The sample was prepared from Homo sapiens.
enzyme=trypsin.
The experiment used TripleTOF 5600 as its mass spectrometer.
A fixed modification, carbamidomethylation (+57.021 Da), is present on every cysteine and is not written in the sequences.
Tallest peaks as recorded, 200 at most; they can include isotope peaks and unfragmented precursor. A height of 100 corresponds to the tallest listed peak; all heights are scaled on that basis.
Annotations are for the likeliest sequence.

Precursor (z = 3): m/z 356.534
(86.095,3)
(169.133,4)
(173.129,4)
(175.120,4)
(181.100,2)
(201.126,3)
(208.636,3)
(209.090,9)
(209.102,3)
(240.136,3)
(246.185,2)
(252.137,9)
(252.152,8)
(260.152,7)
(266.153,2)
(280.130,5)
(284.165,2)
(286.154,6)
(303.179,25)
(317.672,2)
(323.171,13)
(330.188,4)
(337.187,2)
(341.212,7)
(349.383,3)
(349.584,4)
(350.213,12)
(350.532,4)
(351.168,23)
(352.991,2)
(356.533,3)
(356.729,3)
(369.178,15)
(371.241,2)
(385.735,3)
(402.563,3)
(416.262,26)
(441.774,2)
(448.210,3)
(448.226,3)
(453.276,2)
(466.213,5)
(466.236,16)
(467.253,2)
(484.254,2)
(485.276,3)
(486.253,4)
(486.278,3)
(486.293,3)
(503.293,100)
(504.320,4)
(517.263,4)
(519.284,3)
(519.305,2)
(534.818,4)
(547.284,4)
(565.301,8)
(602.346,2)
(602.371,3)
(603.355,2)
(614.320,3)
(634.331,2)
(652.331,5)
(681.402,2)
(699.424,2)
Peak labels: 86.095 immonium L/I, 173.129 internal SI-CO, 175.120 y1, 201.126 internal SI, 208.636 y3++, 209.090 b2-H2O, 240.136 internal PAA, 252.152 y4++, 280.130 b3-H2O, 286.154 y2-NH3, 303.179 y2, 337.187 internal PAAP, 341.212 y6-H2O++, 350.213 y6++, 350.532 p-H2O+++, 351.168 b4-H2O, 356.533 p+++, 369.178 b4, 385.735 y7++, 416.262 y3, 448.226 b5-H2O, 466.236 b5, 486.278 y4-NH3, 503.293 y4, 547.284 b6-H2O, 565.301 b6, 602.371 y5, 634.331 b7-H2O, 652.331 b7, 681.402 y6-H2O, 699.424 y6
ID: EPAAPVSIQR (confidence 99%)
PTMs: none; Molecular formula: C46H78N14O15; Explained intensity: 72%; Bond coverage: 7 of 9; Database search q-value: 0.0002; Precursor neutral mass: 1066.580 Da